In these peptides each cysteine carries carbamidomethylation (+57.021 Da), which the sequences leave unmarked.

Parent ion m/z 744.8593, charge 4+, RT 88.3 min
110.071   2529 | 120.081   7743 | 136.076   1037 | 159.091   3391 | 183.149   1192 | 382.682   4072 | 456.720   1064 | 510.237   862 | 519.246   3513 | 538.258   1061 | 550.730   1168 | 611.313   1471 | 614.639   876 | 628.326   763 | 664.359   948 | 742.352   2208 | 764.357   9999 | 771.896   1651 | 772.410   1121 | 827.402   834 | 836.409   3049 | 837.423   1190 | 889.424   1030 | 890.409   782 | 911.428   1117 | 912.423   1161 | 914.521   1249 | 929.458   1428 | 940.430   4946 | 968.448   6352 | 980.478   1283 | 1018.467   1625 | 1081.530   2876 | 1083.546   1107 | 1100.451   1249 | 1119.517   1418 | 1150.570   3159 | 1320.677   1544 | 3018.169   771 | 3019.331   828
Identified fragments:
- 664.359: y6
- 914.521: y8 +HI
- 771.896: y14++
- 836.409: y15++ +E
- 929.458: y16++ +W
- 611.313: b5
- 742.352: b6 +M
- 889.424: b7 +F
- 1018.467: b8 +E
- 1119.517: b9 +T
- 827.402: y15-H2O++
- 110.071: H immonium
- 120.081: F immonium
- 159.091: W immonium
First choice: LRPEDMFETWEDDLN[Deamidated]GIHIVAFAEK
Estimated confidence: 0.80
Other possibilities: another sequence or form [0.20]
Neutral mass: 2975.408 Da

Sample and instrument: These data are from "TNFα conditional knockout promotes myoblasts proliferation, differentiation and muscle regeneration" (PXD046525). The sample under study is from Mus musculus. Sample conditions: material: primary myoblasts; genotype: floxed control (Tnf flox); time: 2 days differentiation; extract: nuclear protein fraction. Proteolytic enzyme: trypsin. Precursors were fragmented using HCD; instrument: Orbitrap Exploris 480.